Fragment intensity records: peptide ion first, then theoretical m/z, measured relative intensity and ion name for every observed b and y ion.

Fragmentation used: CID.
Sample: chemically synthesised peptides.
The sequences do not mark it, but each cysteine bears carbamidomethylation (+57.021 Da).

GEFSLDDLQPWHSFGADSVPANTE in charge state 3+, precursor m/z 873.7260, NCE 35
(249.11) 6 "y2"
(363.15) 10 "y3"
(421.17) 2 "b4"
(434.19) 2 "y4"
(531.24) 403 "y5"
(534.26) 13 "b5"
(630.31) 18 "y6"
(649.28) 10 "b6"
(666.30) 17 "y13 2+"
(713.33) 45 "b12 2+"
(717.34) 8 "y7"
(759.34) 5 "y14 2+"
(764.31) 17 "b7"
(807.86) 286 "y15 2+"
(830.38) 140 "b14 2+"
(832.37) 30 "y8"
(858.89) 41 "b15 2+"
(877.39) 5 "b8"
(894.40) 70 "b16 2+"
(903.41) 9 "y9"
(928.43) 6 "y17 2+"
(951.92) 50 "b17 2+"
(960.43) 19 "y10"
(995.43) 60 "b18 2+"
(1005.45) 226 "b9"
(1043.46) 25 "y19 2+"
(1044.97) 999 "b19 2+"
(1093.49) 16 "b20 2+"
(1100.00) 12 "y20 2+"
(1102.51) 12 "b10"
(1107.50) 5 "y11"
(1143.52) 15 "y21 2+"
(1186.03) 120 "b22 2+"
(1194.53) 6 "y12"
(1236.56) 97 "b23 2+"
(1288.58) 3 "b11"

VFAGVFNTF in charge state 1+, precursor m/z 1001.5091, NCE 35
(318.18) 12 "b3"
(375.20) 98 "b4"
(381.18) 21 "y3"
(474.27) 344 "b5"
(528.25) 190 "y4"
(621.34) 564 "b6"
(627.31) 42 "y5"
(684.34) 137 "y6"
(735.38) 388 "b7"
(755.37) 509 "y7"
(836.43) 999 "b8"
(902.44) 30 "y8"

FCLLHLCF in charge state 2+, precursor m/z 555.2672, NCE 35
(166.09) 90 "y1"
(308.11) 437 "b2"
(326.12) 182 "y2"
(336.17) 6 "b5 2+"
(345.18) 13 "y5 2+"
(392.71) 51 "b6 2+"
(401.72) 85 "y6 2+"
(421.19) 226 "b3"
(439.20) 143 "y3"
(472.73) 999 "b7 2+"
(481.73) 121 "y7 2+"
(534.27) 219 "b4"
(576.26) 284 "y4"
(671.33) 213 "b5"
(689.34) 342 "y5"
(784.42) 324 "b6"
(802.43) 937 "y6"
(944.45) 306 "b7"
(962.46) 109 "y7"

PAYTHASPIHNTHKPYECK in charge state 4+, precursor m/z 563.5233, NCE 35
(169.10) 81 "b2"
(275.47) 11 "y6 3+"
(285.64) 161 "b5 2+"
(300.13) 9 "y4 2+"
(307.14) 162 "y2"
(321.16) 111 "b6 2+"
(321.16) 111 "y7 3+"
(332.16) 46 "b3"
(348.65) 103 "y5 2+"
(354.84) 24 "y8 3+"
(359.18) 17 "b10 3+"
(364.67) 226 "b7 2+"
(397.20) 54 "b11 3+"
(412.70) 113 "y6 2+"
(413.20) 85 "b8 2+"
(433.21) 48 "b4"
(436.19) 43 "y3"
(438.54) 96 "y10 3+"
(469.74) 89 "b9 2+"
(476.23) 105 "y11 3+"
(476.57) 105 "b13 3+"
(481.23) 158 "y7 2+"
(508.59) 532 "y12 3+"
(519.26) 709 "b14 3+"
(531.76) 806 "y8 2+"
(537.60) 374 "y13 3+"
(538.27) 241 "b10 2+"
(551.61) 999 "b15 3+"
(570.27) 57 "b5"
(588.78) 148 "y9 2+"
(595.29) 76 "b11 2+"
(599.25) 59 "y4"
(606.96) 302 "y15 3+"
(640.64) 78 "y16 3+"
(641.30) 154 "b6"
(645.81) 81 "b12 2+"
(648.98) 418 "b17 3+"
(657.31) 205 "y10 2+"
(695.00) 739 "y17 3+"
(696.30) 548 "y5"
(702.33) 207 "b18 3+"
(713.85) 163 "y11 2+"
(714.34) 179 "b13 2+"
(718.68) 690 "y18 3+"
(728.34) 121 "b7"
(762.37) 904 "y12 2+"
(778.39) 67 "b14 2+"
(805.89) 327 "y13 2+"
(824.40) 103 "y6"
(825.39) 35 "b8"
(841.41) 214 "y14 2+"
(908.45) 39 "b16 2+"
(909.94) 45 "y15 2+"
(938.47) 60 "b9"
(960.46) 26 "y16 2+"
(961.46) 31 "y7"
(1052.99) 2 "b18 2+"
(1062.50) 8 "y8"
(1176.55) 4 "y9"
(1189.57) 3 "b11"
(1290.62) 9 "b12"
(1313.61) 2 "y10"

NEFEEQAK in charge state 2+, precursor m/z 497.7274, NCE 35
(147.11) 7 "y1"
(218.15) 28 "y2"
(244.09) 325 "b2"
(346.21) 43 "y3"
(376.18) 15 "y6 2+"
(391.16) 142 "b3"
(440.71) 28 "y7 2+"
(475.25) 137 "y4"
(520.20) 36 "b4"
(604.29) 245 "y5"
(649.25) 11 "b5"
(751.36) 999 "y6"
(777.30) 15 "b6"
(848.34) 29 "b7"
(880.40) 7 "y7"